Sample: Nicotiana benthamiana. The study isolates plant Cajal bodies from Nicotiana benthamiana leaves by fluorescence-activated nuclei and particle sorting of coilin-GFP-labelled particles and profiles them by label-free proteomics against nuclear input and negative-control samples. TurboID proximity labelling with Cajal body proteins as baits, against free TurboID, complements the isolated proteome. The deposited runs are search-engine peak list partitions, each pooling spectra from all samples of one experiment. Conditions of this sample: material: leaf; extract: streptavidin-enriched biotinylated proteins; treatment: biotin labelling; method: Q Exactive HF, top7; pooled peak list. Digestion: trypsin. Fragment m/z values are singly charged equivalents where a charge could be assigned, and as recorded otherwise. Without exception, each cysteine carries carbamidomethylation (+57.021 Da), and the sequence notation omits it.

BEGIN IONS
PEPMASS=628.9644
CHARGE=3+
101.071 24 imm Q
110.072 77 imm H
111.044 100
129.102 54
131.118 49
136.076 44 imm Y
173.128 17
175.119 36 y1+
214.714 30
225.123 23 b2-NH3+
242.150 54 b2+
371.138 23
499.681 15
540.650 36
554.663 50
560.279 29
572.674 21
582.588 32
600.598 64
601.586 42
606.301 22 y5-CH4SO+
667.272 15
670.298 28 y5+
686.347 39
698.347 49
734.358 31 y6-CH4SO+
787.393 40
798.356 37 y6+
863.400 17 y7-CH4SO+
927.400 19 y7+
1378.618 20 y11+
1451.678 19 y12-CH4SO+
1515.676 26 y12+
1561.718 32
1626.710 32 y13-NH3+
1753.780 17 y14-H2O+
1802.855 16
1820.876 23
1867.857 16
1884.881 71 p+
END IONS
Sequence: LQQHISNHEQAM(ox)YNR
Probability correct: 0.99
Modified residues: oxidation on M12
Monoisotopic mass: 1883.8697 Da
Error: +0.9 ppm
Cleavages seen: 7 of 14